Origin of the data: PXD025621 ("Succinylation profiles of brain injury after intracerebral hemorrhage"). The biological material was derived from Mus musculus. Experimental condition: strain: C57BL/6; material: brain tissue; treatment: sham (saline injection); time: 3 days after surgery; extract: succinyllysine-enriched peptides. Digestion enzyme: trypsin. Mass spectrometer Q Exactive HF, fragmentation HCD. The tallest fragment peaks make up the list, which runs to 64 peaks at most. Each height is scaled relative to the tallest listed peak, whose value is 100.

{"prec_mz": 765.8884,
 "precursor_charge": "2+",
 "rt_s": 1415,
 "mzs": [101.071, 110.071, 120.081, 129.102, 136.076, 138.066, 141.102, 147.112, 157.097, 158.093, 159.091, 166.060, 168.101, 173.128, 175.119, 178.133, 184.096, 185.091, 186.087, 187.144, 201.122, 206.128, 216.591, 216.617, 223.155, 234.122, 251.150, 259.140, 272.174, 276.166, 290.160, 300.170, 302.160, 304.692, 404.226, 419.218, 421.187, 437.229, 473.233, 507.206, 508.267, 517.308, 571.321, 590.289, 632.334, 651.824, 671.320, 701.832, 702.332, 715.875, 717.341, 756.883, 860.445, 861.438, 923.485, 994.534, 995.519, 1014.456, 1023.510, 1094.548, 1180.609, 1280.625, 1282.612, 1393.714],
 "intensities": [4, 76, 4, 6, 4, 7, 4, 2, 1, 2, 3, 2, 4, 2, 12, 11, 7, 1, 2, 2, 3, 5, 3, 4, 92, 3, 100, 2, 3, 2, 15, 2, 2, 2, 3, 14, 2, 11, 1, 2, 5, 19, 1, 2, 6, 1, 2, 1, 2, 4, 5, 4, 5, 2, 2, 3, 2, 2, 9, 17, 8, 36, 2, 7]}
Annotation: y1+ (175.119); y2+ (276.166); y3+ (404.226); y4+ (517.308); y5+ (632.334); y6+ (860.445); y7+ (1023.510); y8+ (1094.548); y9+ (1280.625); y10+ (1393.714); b2+ (251.150); b3+ (437.229); b4+ (508.267); b7+ (1014.456); y1-NH3+ (158.093); y2-NH3+ (259.140); b3-H2O+ (419.218); a2+ (223.155); precursor-H2O++ (756.883); internal-LW-CO (272.174); internal-LW (300.170); internal-WAY (421.187); internal-YK(succ)D (507.206); Imm-Q (101.071); Imm-H (110.071); Imm-Y (136.076); Imm-W (159.091)
Rank 1: HLWAYK(succ)DLQTR, probability 0.90
Chemical formula: C70H103N19O20 | Precursor error: -0.3 ppm | Measured neutral mass: 1529.762 Da | Cleavage: one end was not made by the enzyme